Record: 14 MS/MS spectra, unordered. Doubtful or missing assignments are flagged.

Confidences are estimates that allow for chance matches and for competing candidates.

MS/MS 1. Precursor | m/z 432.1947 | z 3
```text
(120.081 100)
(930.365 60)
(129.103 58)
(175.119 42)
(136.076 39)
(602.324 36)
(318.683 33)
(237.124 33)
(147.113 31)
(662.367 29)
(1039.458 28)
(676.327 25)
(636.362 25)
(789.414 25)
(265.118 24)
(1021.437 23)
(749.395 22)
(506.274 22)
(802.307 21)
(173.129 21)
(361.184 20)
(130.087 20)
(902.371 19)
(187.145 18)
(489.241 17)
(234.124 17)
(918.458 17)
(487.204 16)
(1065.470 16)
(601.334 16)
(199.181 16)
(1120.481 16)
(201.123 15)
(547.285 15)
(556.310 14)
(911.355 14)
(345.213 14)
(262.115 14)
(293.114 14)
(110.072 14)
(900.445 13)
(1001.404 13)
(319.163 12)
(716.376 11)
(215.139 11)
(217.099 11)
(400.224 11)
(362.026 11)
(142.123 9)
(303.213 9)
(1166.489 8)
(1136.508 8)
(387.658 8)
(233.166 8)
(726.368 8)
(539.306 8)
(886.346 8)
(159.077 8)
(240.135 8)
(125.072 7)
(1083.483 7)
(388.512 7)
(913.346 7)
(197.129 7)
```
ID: NPPTPQEQAFK plus a calcium ion in place of two protons (+37.947 Da), site not determined - fairly confident, 90%
Annotated peaks:
147.113  y1 +K
1083.483  y9
802.307  b7
930.365  b8 +Q
1001.404  b9 +A
129.103  y1-H2O
130.087  y1-NH3
1065.470  y9-H2O
913.346  b8-NH3
902.371  a8
120.081  immonium F

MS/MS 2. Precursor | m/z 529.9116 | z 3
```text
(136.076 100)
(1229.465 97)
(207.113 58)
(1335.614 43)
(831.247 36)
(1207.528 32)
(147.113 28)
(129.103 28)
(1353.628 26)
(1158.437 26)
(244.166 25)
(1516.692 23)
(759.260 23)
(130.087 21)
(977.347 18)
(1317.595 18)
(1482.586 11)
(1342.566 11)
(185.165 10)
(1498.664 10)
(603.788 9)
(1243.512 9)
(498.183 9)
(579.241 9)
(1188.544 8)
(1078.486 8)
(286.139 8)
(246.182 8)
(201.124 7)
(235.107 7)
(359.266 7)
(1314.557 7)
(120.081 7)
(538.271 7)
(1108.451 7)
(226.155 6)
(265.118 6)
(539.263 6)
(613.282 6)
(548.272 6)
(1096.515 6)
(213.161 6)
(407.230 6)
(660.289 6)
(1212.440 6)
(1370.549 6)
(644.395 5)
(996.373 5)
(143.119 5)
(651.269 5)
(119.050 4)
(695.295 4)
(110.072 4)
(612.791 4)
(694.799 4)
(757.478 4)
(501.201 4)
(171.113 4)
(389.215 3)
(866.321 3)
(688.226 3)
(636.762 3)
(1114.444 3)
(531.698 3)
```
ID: AYEEANDLLGDIVK, carrying a calcium ion in place of two protons (+37.947 Da) at an undetermined site - fairly confident, 90%
Annotated peaks:
147.113  y1 +K
246.182  y2 +V
359.266  y3 +I
644.395  y6 +LGD
757.478  y7 +L
548.272  y10++ +AND[Cation:Ca]
612.791  y11++ +E
1353.628  y12 +E
1516.692  y13 +Y
235.107  b2 +AY
831.247  b7
1114.444  b10 +LLG
1229.465  b11 +D
1342.566  b12 +I
129.103  y1-H2O
130.087  y1-NH3
539.263  y10-H2O++
603.788  y11-H2O++
1335.614  y12-H2O
1498.664  y13-H2O
1212.440  b11-NH3
207.113  a2
1314.557  a12
143.119  internal-LG-CO
171.113  internal-LG
185.165  internal-IV-CO
213.161  internal-IV
286.139  internal-LGD
136.076  immonium Y

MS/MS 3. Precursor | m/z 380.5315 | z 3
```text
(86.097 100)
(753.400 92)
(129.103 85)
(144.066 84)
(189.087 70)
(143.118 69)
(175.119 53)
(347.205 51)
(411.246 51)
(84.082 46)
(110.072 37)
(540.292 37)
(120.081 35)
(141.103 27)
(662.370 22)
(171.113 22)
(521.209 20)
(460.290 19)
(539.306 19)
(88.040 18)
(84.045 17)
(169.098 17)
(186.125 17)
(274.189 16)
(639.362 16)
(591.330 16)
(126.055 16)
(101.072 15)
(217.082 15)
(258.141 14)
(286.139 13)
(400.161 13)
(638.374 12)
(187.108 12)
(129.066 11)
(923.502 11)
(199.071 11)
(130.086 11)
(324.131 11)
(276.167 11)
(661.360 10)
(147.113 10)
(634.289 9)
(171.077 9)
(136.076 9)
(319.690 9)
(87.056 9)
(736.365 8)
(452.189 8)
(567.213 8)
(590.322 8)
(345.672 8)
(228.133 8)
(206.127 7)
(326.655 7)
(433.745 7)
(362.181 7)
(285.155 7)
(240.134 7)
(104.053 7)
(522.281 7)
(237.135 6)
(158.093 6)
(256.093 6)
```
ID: DTGLN[Deamidated]VQHVR - fairly confident, 95%
Annotated peaks:
175.119  y1 +R
274.189  y2 +V
411.246  y3 +H
206.127  y3++
539.306  y4 +Q
638.374  y5 +V
319.690  y5++
753.400  y6 +N[Deamidated]
433.745  y7++ +L
923.502  y8 +G
217.082  b2 +DT
158.093  y1-NH3
522.281  y4-NH3
199.071  b2-H2O
256.093  b3-H2O
88.040  a1
189.087  a2
286.139  internal-GLN[Deamidated]
84.045  immonium Q-NH3
86.097  immonium L/I
101.072  immonium Q
110.072  immonium H

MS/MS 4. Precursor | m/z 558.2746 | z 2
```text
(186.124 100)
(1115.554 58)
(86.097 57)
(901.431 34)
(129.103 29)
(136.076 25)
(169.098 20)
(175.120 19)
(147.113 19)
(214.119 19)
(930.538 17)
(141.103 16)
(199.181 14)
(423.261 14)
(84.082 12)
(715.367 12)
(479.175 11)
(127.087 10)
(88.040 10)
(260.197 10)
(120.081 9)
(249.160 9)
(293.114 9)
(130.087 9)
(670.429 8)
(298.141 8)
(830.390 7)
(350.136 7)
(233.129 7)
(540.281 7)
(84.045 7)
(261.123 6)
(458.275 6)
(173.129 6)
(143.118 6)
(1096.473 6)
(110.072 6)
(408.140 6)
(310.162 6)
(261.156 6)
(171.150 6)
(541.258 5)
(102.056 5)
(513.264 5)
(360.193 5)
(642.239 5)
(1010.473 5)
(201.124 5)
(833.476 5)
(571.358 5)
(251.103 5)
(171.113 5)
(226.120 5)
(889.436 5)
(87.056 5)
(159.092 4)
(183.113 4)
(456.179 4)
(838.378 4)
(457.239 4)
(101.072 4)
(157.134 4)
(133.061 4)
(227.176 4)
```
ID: NVADYEYLK with an M+1 precursor - confident, 99%
Annotated peaks:
147.113  y1 +K
260.197  y2 +L
423.261  y3 +Y
715.367  y5 +YE
830.390  y6 +D
901.431  y7 +A
214.119  b2 +NV
129.103  y1-H2O
130.087  y1-NH3
87.056  a1
186.124  a2
143.118  internal-VA-CO
171.113  internal-VA
293.114  internal-YE
350.136  internal-ADY
408.140  internal-DYE
456.179  internal-YEY
479.175  internal-ADYE
84.045  immonium E-H2O
84.082  immonium K-NH3
86.097  immonium L/I
88.040  immonium D
102.056  immonium E
136.076  immonium Y

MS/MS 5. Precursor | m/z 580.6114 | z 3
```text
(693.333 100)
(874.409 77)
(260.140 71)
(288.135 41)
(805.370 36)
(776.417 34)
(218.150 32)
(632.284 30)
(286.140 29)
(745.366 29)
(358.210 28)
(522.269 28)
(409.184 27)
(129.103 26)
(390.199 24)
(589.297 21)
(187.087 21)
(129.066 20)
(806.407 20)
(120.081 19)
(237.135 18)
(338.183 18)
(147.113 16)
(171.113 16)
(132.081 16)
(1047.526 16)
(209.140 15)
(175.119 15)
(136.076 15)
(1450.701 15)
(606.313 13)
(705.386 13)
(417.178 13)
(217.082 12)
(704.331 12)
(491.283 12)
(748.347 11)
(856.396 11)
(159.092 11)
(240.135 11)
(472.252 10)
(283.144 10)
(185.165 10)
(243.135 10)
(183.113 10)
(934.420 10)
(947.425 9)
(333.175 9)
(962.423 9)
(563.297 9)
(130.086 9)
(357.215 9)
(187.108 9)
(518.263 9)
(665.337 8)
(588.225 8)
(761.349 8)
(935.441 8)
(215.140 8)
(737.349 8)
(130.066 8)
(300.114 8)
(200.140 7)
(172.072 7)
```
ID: HVGDLGNLETDAQGN[Deamidated]AK - confident, 99%
Annotated peaks:
147.113  y1 +K
218.150  y2 +A
333.175  y3 +N[Deamidated]
390.199  y4 +G
518.263  y5 +Q
589.297  y6 +A
805.370  y8 +TD
934.420  y9 +E
237.135  b2 +HV
409.184  b4 +GD
522.269  b5 +L
693.333  b7 +GN
129.103  y1-H2O
130.086  y1-NH3
200.140  y2-H2O
187.087  y4-NH3++
209.140  a2
665.337  a7
286.140  internal-GDL

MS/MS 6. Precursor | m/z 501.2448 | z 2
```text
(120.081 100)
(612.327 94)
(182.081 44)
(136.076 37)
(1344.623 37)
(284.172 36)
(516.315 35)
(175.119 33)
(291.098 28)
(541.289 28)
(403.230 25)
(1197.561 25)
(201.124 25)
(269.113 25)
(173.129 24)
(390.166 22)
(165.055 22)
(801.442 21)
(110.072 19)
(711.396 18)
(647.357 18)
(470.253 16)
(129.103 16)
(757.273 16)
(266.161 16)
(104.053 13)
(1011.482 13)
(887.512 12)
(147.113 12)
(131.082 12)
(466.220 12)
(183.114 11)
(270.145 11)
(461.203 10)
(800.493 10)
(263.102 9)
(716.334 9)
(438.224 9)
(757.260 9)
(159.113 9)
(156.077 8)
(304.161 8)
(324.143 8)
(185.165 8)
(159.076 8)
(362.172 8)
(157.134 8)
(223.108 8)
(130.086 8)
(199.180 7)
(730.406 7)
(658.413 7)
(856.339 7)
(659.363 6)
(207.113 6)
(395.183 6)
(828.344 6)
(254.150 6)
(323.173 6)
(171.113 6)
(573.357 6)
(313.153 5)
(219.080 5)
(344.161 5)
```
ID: [Formyl]-DFVAAWHK - fairly confident, 85%
Annotated peaks:
147.113  y1 +K
284.172  y2 +H
470.253  y3 +W
541.289  y4 +A
612.327  y5 +A
711.396  y6 +V
291.098  b2 +[Formyl]-DF
390.166  b3 +V
461.203  b4 +A
129.103  y1-H2O
130.086  y1-NH3
266.161  y2-H2O
263.102  a2
362.172  a3
395.183  internal-AWH
466.220  internal-AAWH
110.072  immonium H
120.081  immonium F

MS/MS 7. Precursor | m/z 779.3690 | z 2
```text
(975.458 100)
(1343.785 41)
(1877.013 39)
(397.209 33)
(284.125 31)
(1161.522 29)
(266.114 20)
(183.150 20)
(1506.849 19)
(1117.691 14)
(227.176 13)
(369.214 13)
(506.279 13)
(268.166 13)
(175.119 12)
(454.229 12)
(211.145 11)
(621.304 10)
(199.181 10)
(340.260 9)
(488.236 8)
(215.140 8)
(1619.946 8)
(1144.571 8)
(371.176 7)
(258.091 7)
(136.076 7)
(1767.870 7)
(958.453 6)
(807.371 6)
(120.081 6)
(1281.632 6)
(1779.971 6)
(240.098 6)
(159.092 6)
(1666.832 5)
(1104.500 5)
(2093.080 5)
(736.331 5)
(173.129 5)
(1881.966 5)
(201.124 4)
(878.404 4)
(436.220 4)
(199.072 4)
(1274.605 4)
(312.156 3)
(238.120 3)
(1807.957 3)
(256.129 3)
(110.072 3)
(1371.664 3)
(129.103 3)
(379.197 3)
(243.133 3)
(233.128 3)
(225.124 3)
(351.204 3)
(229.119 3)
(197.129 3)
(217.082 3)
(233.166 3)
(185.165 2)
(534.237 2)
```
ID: [Formyl]-GTPIGEPAADDSLMR - leaning, 65% or GT[Formyl]PIGEPAADDSLMR - doubtful, 25%
Positional isomers that this scan does not fully resolve.
Annotated peaks for the first candidate:
175.119  y1 +R
506.279  y4 +SLM
621.304  y5 +D
736.331  y6 +D
807.371  y7 +A
878.404  y8 +A
975.458  y9 +P
488.236  y9++
1104.500  y10 +E
1161.522  y11 +G
1274.605  y12 +I
1371.664  y13 +P
284.125  b3 +[Formyl]-GTP
397.209  b4 +I
454.229  b5 +G
266.114  b3-H2O
379.197  b4-H2O
436.220  b5-H2O
256.129  a3
369.214  a4
173.129  internal-SL-CO
183.150  internal-PI-CO
201.124  internal-SL
211.145  internal-PI
268.166  internal-PIG

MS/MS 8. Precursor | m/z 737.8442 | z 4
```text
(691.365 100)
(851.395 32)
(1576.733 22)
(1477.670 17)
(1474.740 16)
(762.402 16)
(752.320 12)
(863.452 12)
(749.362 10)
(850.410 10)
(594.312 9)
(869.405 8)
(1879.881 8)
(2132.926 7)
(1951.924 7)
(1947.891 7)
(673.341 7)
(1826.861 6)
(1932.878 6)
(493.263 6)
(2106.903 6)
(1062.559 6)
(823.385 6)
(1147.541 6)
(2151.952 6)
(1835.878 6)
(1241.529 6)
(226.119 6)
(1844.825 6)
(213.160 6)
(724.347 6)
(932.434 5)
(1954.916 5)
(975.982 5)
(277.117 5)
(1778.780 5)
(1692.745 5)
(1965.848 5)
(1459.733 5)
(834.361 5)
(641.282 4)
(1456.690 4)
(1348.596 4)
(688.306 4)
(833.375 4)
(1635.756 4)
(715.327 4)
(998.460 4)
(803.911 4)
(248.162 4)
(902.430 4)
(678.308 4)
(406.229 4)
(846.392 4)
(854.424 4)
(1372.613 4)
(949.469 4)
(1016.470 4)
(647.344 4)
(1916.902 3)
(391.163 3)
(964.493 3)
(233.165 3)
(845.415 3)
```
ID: EGDDKPQVFENIVSESTSTTAPTSSATK plus a sodium ion in place of a proton (+21.982 Da), site not determined - fairly confident, 90%
Annotated peaks:
248.162  y2 +TK
406.229  y4 +SA
493.263  y5 +S
594.312  y6 +T
691.365  y7 +P
762.402  y8 +A
863.452  y9 +T
964.493  y10 +T
1477.670  y15
1576.733  y16 +V
845.415  y17++ +I
902.430  y18++ +N
869.405  b8
1016.470  b9 +F
752.320  b7-H2O
851.395  b8-H2O
998.460  b9-H2O
678.308  b12-NH3++
1692.745  b15-NH3
846.392  b15-H2O++
1778.780  b16-H2O
213.160  internal-IV
226.119  internal-PQ
277.117  internal-FE
391.163  internal-FEN

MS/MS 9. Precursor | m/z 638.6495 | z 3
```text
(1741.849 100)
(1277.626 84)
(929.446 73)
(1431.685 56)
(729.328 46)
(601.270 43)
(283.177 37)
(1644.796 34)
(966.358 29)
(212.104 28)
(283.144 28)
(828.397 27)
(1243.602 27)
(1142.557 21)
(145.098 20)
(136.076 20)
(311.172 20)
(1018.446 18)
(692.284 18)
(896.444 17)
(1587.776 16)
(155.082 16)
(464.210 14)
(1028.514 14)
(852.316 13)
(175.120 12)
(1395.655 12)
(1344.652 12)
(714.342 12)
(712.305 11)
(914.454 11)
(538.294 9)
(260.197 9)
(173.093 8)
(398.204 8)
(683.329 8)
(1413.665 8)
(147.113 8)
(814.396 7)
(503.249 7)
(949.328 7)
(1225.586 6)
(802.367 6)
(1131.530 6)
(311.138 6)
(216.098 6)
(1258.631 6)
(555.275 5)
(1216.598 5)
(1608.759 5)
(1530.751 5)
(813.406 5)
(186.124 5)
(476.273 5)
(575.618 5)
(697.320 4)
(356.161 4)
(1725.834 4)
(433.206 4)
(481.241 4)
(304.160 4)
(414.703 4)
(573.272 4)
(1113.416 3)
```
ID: TAPGGVSTTNVTVQHSSS[Formyl]R - doubtful, 30% or TAPGGVSTTNVTVQHSS[Formyl]SR - doubtful, 30% or TAPGGVSTTNVTVQHS[Formyl]SSR - doubtful, 30%
Positional isomers that this scan does not fully resolve.
Annotated peaks for the first candidate:
175.120  y1 +R
464.210  y4 +SSS[Formyl]
601.270  y5 +H
729.328  y6 +Q
828.397  y7 +V
414.703  y7++
929.446  y8 +T
1028.514  y9 +V
1142.557  y10 +N
1243.602  y11 +T
1344.652  y12 +T
1431.685  y13 +S
1530.751  y14 +V
1587.776  y15 +G
1644.796  y16 +G
1741.849  y17 +P
173.093  b2 +TA
712.305  y6-NH3
356.161  y6-H2O++
1225.586  y11-H2O
1413.665  y13-H2O
814.396  y16-NH3++
155.082  b2-H2O
145.098  a2
212.104  internal-PGG
216.098  internal-TN
311.172  internal-PGGV
398.204  internal-PGGVS

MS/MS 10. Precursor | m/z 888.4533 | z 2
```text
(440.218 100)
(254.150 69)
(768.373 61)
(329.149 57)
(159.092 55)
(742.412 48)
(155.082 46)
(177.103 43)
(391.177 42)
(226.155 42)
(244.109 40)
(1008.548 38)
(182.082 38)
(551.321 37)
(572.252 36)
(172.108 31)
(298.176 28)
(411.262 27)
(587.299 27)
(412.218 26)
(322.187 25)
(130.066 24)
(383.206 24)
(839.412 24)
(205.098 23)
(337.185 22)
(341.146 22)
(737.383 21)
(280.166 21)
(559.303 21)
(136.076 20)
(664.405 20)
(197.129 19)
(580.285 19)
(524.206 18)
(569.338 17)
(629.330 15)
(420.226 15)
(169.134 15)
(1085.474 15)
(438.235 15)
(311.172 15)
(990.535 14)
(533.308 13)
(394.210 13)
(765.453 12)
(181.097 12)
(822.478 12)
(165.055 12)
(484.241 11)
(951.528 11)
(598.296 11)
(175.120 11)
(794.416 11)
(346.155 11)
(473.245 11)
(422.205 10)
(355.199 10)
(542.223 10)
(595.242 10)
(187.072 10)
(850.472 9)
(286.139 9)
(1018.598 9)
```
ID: GEPGVPTVLSAPVWGFY - confident, 99%
Annotated peaks:
182.082  y1 +Y
329.149  y2 +F
572.252  y4 +WG
768.373  y6 +PV
839.412  y7 +A
187.072  b2 +GE
341.146  b4 +PG
440.218  b5 +V
737.383  b8 +PTV
850.472  b9 +L
1008.548  b11 +SA
422.205  b5-H2O
990.535  b11-H2O
412.218  a5
822.478  a9
254.150  internal-PGV
280.166  internal-VPT-H2O
298.176  internal-VPT
355.199  internal-GVPT
383.206  internal-PVW
391.177  internal-WGF
411.262  internal-PTVL
551.321  internal-PGVPTV
587.299  internal-PVWGF
136.076  immonium Y
159.092  immonium W

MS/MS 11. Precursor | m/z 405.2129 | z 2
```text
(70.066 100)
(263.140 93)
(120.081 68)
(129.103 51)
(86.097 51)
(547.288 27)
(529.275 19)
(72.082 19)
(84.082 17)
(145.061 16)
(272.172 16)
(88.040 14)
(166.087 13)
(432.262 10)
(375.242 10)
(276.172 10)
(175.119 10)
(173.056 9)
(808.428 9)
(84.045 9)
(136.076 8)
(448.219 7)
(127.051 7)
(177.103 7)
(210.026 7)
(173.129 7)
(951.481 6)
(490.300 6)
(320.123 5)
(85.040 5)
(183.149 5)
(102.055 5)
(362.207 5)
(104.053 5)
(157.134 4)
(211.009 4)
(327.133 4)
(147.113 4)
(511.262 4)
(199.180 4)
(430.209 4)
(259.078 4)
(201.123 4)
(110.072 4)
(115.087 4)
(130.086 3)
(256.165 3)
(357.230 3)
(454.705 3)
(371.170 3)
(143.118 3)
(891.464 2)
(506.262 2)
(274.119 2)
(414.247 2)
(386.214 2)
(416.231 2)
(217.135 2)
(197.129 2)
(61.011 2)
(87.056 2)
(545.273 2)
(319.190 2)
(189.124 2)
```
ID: DGFKVPF - fairly confident, 95%
Annotated peaks:
166.087  y1 +F
263.140  y2 +P
362.207  y3 +V
490.300  y4 +K
319.190  y5++ +F
173.056  b2 +DG
320.123  b3 +F
448.219  b4 +K
547.288  b5 +V
430.209  b4-H2O
529.275  b5-H2O
88.040  a1
145.061  a2
197.129  internal-VP
276.172  internal-FK
375.242  internal-FKV
432.262  internal-GFKV
70.066  immonium P
72.082  immonium V
84.082  immonium K-NH3
120.081  immonium F

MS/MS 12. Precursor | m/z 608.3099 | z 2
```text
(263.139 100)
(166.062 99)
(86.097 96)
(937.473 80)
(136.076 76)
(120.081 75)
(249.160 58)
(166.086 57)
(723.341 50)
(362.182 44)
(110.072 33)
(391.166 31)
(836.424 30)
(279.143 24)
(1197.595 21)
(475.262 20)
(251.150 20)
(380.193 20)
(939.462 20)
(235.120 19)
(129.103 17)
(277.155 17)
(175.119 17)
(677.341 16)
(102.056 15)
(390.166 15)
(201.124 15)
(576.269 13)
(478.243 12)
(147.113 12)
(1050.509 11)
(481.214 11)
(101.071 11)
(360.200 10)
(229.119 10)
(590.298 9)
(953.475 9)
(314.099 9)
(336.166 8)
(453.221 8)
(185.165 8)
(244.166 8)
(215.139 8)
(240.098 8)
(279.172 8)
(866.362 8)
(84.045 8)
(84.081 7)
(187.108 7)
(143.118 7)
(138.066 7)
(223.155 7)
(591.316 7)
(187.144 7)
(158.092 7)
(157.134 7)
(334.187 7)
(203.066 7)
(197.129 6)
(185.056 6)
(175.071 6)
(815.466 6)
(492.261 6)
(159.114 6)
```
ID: [Formyl]-HITIFSEQGR - fairly confident, 85%
Annotated peaks:
175.119  y1 +R
360.200  y3 +QG
576.269  y5 +SE
723.341  y6 +F
836.424  y7 +I
937.473  y8 +T
166.062  b1 +[Formyl]-H
279.143  b2 +I
380.193  b3 +T
158.092  y1-NH3
475.262  b4-H2O
138.066  a1
251.150  a2
187.144  internal-IT-CO
197.129  internal-IT-H2O
215.139  internal-IT
84.045  immonium E-H2O
86.097  immonium L/I
101.071  immonium Q
102.056  immonium E
110.072  immonium H
120.081  immonium F

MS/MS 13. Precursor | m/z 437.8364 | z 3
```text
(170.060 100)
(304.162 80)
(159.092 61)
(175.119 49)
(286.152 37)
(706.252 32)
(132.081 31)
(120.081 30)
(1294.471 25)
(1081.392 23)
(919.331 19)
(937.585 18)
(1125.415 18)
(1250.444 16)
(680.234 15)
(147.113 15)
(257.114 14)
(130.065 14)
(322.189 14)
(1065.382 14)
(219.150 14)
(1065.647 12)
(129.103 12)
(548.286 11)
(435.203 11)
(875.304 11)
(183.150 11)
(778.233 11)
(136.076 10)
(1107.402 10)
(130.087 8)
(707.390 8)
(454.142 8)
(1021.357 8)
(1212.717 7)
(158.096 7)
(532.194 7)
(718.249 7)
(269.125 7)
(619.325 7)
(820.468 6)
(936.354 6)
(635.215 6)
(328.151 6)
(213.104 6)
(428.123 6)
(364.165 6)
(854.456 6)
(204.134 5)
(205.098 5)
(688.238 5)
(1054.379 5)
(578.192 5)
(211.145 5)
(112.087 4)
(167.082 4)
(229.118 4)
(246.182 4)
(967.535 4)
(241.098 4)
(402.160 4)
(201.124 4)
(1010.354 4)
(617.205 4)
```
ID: WAYETFGDER plus a calcium ion in place of two protons (+37.947 Da), site not determined - tentative, 40%
Annotated peaks:
175.119  y1 +R
304.162  y2 +E
1054.379  y8
1125.415  y9 +A
158.096  y1-NH3
286.152  y2-H2O
1107.402  y9-H2O
112.087  immonium R-NH3
120.081  immonium F
136.076  immonium Y
159.092  immonium W

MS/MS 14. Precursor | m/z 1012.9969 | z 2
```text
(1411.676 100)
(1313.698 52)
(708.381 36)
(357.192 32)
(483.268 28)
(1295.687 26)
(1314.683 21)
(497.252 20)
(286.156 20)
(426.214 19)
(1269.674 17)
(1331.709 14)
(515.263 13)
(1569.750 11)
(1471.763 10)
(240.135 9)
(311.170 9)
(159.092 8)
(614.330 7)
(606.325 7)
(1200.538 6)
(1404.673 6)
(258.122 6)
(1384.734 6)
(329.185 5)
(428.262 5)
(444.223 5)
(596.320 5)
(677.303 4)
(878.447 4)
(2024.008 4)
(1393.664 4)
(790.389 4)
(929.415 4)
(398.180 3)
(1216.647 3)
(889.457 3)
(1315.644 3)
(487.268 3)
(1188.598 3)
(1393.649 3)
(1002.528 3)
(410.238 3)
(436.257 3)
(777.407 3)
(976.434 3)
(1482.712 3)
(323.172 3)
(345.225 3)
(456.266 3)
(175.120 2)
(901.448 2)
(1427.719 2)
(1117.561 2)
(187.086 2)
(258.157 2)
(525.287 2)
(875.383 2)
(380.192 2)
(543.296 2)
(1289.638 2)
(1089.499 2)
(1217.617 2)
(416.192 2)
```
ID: VWAVSAPPQLTS[Phospho]PQPGPGR - confident, 99%
Annotated peaks:
175.120  y1 +R
483.268  y5
708.381  y7 +PQ
875.383  y8 +S[Phospho]
976.434  y9 +T
1089.499  y10 +L
1411.676  y13 +PPQ
1482.712  y14 +A
1569.750  y15 +S
286.156  b2 +VW
357.192  b3 +A
456.266  b4 +V
543.296  b5 +S
614.330  b6 +A
777.407  y8-H3PO4
878.447  y9-H3PO4
1200.538  y11-NH3
1216.647  y12-H3PO4
1313.698  y13-H3PO4
1393.664  y13-H2O
1384.734  y14-H3PO4
1471.763  y15-H3PO4
525.287  b5-H2O
596.320  b6-H2O
258.157  a2
258.122  internal-WA
323.172  internal-PPQ
329.185  internal-AVSA
380.192  internal-PQPG
436.257  internal-PPQL
444.223  internal-WAVS
159.092  immonium W

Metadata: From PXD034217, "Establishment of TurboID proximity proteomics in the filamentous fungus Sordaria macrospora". The material is from Sordaria macrospora. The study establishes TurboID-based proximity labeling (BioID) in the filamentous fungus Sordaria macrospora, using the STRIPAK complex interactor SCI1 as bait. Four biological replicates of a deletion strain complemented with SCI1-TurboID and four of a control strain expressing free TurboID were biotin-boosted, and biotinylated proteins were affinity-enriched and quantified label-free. Digestion enzyme: trypsin. Instrument for these spectra: Q Exactive HF. Fragments with a clear isotope pattern were recalculated as singly charged ions.